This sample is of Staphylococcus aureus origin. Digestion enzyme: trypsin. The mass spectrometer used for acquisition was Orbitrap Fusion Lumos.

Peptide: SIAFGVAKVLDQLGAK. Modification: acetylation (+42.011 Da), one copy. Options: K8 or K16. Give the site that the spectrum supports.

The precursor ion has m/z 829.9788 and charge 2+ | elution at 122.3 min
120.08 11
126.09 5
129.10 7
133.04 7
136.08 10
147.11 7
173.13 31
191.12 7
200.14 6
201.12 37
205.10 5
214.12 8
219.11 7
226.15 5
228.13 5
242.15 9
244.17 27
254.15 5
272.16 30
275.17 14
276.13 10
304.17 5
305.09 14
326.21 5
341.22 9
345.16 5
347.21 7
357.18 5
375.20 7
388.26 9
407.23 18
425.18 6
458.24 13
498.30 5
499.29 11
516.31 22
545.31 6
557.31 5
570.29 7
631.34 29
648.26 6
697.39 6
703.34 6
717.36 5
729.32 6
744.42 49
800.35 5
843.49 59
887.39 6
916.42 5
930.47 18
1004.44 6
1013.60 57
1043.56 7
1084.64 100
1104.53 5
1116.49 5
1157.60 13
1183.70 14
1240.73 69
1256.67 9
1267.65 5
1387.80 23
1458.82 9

Putting the modification on K8 matches y6 at 631.34, y7 at 744.42 and y8 at 843.49; putting it on K16 does not. The site is K8, that is, SIAFGVAK[Acetyl]VLDQLGAK.

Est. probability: 90%
Peak assignments: 147.11 y1, 275.17 y3, 388.26 y4, 516.31 y5, 631.34 y6, 744.42 y7, 843.49 y8, 1013.60 y9, 1084.64 y10, 1183.70 y11, 1240.73 y12, 1387.80 y13, 1458.82 y14, 201.12 b2, 272.16 b3, 129.10 y1-H2O, 200.14 y2-H2O, 499.29 y5-NH3, 498.30 y9-H2O(2+), 254.15 b3-H2O, 458.24 b5-H2O, 557.31 b6-H2O, 173.13 a2, 244.17 a3, 191.12 int(AF-CO), 205.10 int(FG), 219.11 int(AF), 228.13 int(GVA), 242.15 int(AK[Acetyl]), 276.13 int(AFG), 304.17 int(FGV), 341.22 int(VAK[Acetyl]), 357.18 int(LDQ), 375.20 int(AFGV), 120.08 immonium F, 126.09 immonium K(ac)-NH3